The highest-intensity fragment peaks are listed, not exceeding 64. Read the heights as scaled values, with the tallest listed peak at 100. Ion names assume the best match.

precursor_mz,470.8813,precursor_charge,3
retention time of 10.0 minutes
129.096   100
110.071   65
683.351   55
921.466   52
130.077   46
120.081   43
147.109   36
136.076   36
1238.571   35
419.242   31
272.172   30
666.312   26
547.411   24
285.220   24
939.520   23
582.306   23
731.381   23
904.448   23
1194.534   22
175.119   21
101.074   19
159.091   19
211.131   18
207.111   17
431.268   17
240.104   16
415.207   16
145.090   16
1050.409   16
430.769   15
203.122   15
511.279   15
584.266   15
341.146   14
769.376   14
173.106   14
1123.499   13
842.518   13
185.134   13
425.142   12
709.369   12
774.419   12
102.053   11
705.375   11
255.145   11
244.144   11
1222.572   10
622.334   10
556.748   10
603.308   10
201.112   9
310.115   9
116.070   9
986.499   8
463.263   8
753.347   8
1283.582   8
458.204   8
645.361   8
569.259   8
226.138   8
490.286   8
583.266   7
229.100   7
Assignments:
m/z 110.071: Imm-H
m/z 120.081: Imm-F
m/z 1238.571: y10
m/z 1050.409: b9
m/z 425.142: b4
m/z 774.419: y6
m/z 310.115: b3
m/z 116.070: y2-NH3^2+
m/z 986.499: y8
m/z 490.286: y4
Potential peptides:
1) N(+0.98)GHDPDFHELTK (prob. 0.40)
2) anything else (prob. 0.60)
Measured neutral mass: 1409.622 Da

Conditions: For digestion, trypsin was used.